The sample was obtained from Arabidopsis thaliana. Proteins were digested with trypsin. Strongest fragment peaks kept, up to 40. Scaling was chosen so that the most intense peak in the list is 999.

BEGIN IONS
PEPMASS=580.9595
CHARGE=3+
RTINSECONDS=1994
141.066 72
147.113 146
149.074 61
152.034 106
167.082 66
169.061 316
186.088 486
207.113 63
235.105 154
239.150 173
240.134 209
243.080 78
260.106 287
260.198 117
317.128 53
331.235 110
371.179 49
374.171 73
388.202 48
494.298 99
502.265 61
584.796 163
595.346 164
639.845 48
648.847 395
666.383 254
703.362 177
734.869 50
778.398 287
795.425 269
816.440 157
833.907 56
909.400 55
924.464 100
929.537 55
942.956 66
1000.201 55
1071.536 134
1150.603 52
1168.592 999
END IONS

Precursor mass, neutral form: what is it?
1739.857 Da, the result of (m/z minus 1.00728) times 3.

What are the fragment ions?
y1 147.113, y2 260.198, y3 331.235, y4 494.298, y5 595.346, y6 666.383, y7 795.425, y8 924.464, y9 1071.536, y10 1168.592, y10++ 584.796, y11++ 648.847, y13++ 778.398, b2 186.088, b3 317.128, y11-H2O++ 639.845, y14-NH3++ 833.907, b2-NH3 169.061, int(QM) 260.106, int(PFE) 374.171, int(MQK) 388.202, int(KPFE) 502.265

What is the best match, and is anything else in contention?
GQMQKPFEEATYALK
Reliability: high

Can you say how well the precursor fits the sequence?
The m/z calculates to 580.9590, so the error is +0.8 ppm.

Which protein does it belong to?
Peptidyl-prolyl cis-trans isomerase Pin1 (PIN1, Q9SL42), residues 84 to 98.

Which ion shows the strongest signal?
m/z 1168.592 represents y10, namely the last 10 residues (PFEEATYALK), charge 1+.